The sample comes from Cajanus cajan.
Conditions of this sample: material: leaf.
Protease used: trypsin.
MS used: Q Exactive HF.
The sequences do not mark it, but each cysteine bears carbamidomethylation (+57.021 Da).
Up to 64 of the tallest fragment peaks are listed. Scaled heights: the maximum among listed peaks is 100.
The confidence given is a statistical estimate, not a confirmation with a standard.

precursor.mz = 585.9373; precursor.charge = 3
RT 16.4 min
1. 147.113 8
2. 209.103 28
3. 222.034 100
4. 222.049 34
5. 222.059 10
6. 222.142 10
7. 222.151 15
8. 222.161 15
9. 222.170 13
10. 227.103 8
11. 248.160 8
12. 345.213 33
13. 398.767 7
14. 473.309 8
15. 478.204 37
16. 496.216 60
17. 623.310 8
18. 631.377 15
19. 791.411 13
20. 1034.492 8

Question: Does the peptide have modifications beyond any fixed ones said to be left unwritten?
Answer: No, none to report.

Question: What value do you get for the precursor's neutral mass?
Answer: 1754.790 Da, i.e. (m/z − 1.00728) × 3.

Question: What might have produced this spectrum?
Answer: HAESAPEENCSAKPTK
Estimated probability: 99%

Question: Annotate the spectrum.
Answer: 147.113 (y(1)); 209.103 (b(2)); 227.103 (internal PE); 248.160 (y(2)); 345.213 (y(3)); 473.309 (y(4)); 478.204 (b(5)-H2O); 496.216 (b(5)); 631.377 (y(6)); 791.411 (y(7)); 1034.492 (y(9))

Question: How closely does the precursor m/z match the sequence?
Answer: Referenced to the computed m/z of 585.9371, the error is +0.4 ppm.

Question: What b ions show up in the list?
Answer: b2 and b5.